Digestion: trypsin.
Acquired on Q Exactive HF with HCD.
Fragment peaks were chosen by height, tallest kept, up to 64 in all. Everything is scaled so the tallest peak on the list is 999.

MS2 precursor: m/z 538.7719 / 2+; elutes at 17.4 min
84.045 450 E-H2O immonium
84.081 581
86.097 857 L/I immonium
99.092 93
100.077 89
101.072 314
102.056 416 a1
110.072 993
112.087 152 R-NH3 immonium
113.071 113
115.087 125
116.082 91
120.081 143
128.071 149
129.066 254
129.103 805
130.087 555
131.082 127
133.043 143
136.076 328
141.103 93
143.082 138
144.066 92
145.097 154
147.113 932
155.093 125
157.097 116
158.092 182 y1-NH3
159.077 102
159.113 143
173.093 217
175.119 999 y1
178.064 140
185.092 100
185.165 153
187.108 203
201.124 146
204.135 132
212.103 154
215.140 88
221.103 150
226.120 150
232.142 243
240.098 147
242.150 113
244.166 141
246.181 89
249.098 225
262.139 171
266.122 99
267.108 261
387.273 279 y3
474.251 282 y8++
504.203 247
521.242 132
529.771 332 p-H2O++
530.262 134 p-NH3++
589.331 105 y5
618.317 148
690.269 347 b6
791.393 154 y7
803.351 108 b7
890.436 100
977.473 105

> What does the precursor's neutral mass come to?
1075.529 Da, which is the difference m/z − 1.00728 multiplied by 2.

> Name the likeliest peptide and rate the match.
{"ERDSSDIVR": "99%"}

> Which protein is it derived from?
Protein HGH1 homolog (CELE_Y54H5A.2, Q9BL64, Caenorhabditis elegans), residues 273 to 281.

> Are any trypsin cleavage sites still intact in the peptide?
Cleavage did not occur after R2; the total is 1.